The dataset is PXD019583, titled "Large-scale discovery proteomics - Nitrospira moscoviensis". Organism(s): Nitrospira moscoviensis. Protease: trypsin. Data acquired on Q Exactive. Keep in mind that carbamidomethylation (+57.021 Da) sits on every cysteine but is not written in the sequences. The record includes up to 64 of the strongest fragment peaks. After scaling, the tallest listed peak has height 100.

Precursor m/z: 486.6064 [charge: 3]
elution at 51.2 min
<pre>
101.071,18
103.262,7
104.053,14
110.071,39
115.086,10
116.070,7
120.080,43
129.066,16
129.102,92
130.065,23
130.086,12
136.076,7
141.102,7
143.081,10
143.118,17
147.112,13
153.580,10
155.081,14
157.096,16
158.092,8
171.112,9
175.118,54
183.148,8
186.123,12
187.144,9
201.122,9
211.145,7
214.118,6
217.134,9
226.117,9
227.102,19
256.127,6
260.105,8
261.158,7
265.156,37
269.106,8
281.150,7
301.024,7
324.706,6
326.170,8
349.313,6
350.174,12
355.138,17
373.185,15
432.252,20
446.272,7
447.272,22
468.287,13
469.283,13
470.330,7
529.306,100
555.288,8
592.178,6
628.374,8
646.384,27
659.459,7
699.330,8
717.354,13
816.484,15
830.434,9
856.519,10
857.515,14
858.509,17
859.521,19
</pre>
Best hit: KEPFQSLVPGTVR [very likely]
Formula: C66H108N18O19
Monoisotopic mass: 1456.8038 Da
Mass error: -4.4 ppm
Intensity explained: 34%
Residues the ladder does not order: K1-S6, G10-V12
Fragment ions:
ion	m/z
Q immonium	101.071
F immonium	120.080
y1-NH3	158.092
y1	175.118
int. PGT	256.127
y5^2+	265.156
b6-H2O^2+	350.174
int. PFQ	373.185
y4	432.252
y5	529.306
y6	628.374
b6	717.354
b7	830.434